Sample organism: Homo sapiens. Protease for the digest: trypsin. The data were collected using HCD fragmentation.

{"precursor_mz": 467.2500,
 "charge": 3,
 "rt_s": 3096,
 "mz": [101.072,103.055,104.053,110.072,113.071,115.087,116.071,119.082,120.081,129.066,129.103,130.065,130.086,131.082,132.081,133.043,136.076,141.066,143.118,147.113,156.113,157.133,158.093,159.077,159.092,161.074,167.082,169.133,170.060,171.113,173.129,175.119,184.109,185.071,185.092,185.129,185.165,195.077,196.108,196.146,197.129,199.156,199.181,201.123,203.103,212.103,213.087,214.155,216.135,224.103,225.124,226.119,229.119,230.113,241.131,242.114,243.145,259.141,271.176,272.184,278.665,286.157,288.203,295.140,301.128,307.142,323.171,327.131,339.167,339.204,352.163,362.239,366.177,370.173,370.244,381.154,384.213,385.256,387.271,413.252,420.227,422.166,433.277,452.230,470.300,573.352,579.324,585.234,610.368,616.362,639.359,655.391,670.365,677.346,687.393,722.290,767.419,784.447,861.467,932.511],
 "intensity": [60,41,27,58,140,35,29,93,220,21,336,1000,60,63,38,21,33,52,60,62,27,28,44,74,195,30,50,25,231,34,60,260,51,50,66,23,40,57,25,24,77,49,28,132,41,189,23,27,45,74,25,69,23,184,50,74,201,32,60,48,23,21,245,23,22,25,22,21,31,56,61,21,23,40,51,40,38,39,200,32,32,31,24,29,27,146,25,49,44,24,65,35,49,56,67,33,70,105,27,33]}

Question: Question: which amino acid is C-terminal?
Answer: R = arginine.

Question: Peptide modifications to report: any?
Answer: Negative.

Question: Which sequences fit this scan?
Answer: GTTQIDPNWVIR
Estimated probability: 0.99

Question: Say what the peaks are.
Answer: 101.072 [immonium Q], 131.082 [a2], 141.066 [b2-H2O], 158.093 [y1-NH3], 159.077 [b2], 159.092 [immonium W], 175.119 [y1], 242.114 [b3-H2O], 271.176 [y2-NH3], 278.665 [y4-NH3++], 288.203 [y2], 327.131 [int. DPN], 370.173 [b4-H2O], 370.244 [y3-NH3], 384.213 [y6-NH3++], 387.271 [y3], 573.352 [y4], 670.365 [y5-NH3], 687.393 [y5], 767.419 [y6-NH3], 784.447 [y6]

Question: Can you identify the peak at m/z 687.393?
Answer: That's y5 at m/z 687.393, in other words the last 5 residues (NWVIR), charge 1+.

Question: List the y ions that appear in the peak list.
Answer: y1, y2, y3, y4, y5 and y6.

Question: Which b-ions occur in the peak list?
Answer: b2.